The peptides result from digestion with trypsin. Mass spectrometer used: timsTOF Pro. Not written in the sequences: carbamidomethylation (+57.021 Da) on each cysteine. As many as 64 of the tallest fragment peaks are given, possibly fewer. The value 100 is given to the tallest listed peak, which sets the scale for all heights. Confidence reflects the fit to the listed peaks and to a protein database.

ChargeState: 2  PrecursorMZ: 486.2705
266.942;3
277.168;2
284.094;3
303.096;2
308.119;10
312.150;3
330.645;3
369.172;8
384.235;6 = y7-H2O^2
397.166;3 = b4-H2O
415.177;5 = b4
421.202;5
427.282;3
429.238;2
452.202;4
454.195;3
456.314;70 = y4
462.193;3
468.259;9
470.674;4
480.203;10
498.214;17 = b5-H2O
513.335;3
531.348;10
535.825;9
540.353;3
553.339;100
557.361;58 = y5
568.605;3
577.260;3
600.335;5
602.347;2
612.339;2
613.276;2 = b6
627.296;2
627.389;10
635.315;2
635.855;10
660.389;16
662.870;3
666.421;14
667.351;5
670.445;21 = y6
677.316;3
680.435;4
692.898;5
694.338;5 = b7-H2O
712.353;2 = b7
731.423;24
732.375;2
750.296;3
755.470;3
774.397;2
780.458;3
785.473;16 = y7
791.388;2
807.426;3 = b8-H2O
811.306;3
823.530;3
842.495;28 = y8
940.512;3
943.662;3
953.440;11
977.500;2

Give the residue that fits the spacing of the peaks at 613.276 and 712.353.
Gap of 99.077 observed, consistent with residue mass 99.068 for valine (V).

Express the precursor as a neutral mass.
970.526 Da; that is (m/z − 1.00728) times 2.

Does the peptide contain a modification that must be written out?
No, there is none to report.

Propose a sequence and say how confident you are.
EGDLTPVLK (confidence 99%)

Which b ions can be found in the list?
b4, b6 and b7.

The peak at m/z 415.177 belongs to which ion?
You are looking at b4 at m/z 415.177, which corresponds to the first 4 residues (EGDL), charge 1+.

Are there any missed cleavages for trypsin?
Count: 0.